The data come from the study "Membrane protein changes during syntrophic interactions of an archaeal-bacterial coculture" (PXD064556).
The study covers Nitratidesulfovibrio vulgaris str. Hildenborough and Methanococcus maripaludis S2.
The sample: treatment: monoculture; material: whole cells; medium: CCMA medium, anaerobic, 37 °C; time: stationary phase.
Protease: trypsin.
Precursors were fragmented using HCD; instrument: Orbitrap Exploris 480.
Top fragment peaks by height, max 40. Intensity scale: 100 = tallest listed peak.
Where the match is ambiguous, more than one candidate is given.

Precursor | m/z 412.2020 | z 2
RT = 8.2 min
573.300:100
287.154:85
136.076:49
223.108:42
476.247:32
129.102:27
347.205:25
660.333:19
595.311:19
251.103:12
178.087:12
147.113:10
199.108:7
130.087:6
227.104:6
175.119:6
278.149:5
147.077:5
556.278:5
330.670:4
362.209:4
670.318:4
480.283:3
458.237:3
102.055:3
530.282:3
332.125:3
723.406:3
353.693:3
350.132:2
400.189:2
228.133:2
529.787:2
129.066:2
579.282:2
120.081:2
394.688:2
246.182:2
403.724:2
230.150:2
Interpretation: YSPETAR
Estimated probability: 99%
Next best: none found
Modifications: none
Calculated mass: 822.3872 Da
Backbone bonds with an ion: 5 of 6
Neutral mass: 822.389 Da
Peak annotations: 102.055 immonium E; 136.076 immonium Y; 175.119 y1; 199.108 int. PE-CO; 223.108 a2; 227.104 int. PE; 251.103 b2; 278.149 y5-H2O 2+; 287.154 y5 2+; 330.670 y6 2+; 347.205 y3; 458.237 y4-H2O; 476.247 y4; 556.278 y5-NH3; 573.300 y5; 660.333 y6
Probable co-eluting peptide: TKDSFVK (2+, m/z 412.73): 147.113 y1; 230.150 b2; 246.182 y2; 480.283 y4; 579.282 b5; 595.311 y5; 723.406 y6